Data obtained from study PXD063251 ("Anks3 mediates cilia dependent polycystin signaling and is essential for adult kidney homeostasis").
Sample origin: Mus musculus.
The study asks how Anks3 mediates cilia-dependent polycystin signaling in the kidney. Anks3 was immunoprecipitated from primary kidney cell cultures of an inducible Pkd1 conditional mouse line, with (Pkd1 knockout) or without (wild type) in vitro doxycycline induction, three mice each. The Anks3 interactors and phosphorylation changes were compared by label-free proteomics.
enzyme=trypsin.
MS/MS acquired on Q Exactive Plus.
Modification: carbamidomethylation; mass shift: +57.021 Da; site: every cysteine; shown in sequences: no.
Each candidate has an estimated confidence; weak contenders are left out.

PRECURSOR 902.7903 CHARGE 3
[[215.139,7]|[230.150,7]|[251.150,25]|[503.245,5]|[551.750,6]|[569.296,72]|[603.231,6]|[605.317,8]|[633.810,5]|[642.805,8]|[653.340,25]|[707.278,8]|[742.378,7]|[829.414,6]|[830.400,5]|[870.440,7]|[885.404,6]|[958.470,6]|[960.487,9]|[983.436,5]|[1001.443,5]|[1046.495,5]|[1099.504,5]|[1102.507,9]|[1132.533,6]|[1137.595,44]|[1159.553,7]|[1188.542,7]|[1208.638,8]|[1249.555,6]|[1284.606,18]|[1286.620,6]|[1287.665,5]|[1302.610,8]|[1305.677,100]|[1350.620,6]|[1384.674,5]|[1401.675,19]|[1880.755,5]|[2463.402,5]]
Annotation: y5 at 605.317, y6 +H at 742.378, y7 +Q at 870.440, y10 +PAV at 1137.595, y10^2 at 569.296, y11 +A at 1208.638, y12 +P at 1305.677, y12^2 at 653.340, b2 +TK at 230.150, b5 +GDT at 503.245, b9 at 829.414, b11 +GD at 1001.443, b12 +T at 1102.507, b12^2 at 551.750, b14 +LS at 1302.610, b15 +V at 1401.675, y12-H2O at 1287.665, b11-H2O at 983.436, b14-H2O at 1284.606, b14-H2O^2 at 642.805, b15-NH3 at 1384.674, int TL at 215.139
Best match: TKGDTPASAGDTLSVPAPAVQHEDTIK (90%)
PTMs: none | Matched intensity: 75% | Cleavages seen: 12 of 26 | From protein: MICOS complex subunit MIC60 (Immt, E9PVS5) | Residues whose order the peaks leave open: T1-K2, G3-T5, P6-A9, G10-D11, L13-S14, P18-V20, E23-K27